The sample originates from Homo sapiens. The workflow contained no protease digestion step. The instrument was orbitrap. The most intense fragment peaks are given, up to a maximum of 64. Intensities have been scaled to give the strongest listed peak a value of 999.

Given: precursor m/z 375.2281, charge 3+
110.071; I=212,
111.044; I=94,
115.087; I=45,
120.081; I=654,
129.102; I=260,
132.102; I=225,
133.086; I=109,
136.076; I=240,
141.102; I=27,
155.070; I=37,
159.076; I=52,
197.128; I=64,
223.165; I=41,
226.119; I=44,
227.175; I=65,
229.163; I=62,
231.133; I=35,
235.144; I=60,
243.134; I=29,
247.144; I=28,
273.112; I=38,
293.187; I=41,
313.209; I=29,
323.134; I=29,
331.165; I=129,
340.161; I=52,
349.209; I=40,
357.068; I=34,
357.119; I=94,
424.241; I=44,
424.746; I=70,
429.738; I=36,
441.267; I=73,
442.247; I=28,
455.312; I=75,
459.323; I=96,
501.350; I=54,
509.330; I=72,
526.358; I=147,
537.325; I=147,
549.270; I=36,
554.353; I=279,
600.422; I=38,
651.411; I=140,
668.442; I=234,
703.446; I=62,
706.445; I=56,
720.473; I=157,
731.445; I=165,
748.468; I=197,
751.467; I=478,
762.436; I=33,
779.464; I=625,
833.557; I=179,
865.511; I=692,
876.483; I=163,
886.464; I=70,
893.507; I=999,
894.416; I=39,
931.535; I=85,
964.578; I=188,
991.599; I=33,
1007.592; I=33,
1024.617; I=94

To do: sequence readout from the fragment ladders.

Taking the precursor at m/z 375.2281 with its charge of 3+, we get a neutral mass of 1122.662 Da.

b ions read from the N-terminal end; the starting point is a proton (1.007):
b2 313.209: +312.202 = a gap consistent with R + R
b3 441.267: +128.058 = Q
b4 554.353: +113.086 = L/I
b5 651.411: +97.058 = P
b6 779.464: +128.053 = Q
b7 893.507: +114.043 = N
From the last b ion up to MH+ less water: 212.15 = possibly L/I + V (order not shown)

Together the steps give [312.202 Da]QLPQN[212.15 Da], with each open stretch written as its mass. Any L could be I.

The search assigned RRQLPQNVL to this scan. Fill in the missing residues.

312.202: RR, 312.202 by calculation
212.15: VL, 212.152 by calculation
Calculated mass 1122.662 Da; observed 1122.662 Da.

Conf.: 99%
Fragment annotation: 132.102 [y1], 313.209 [b2], 340.161 [internal PQN], 424.241 [b3-NH3], 441.267 [b3], 526.358 [a4], 537.325 [b4-NH3], 554.353 [b4], 651.411 [b5], 751.467 [a6], 762.436 [b6-NH3], 779.464 [b6], 865.511 [a7], 876.483 [b7-NH3], 893.507 [b7]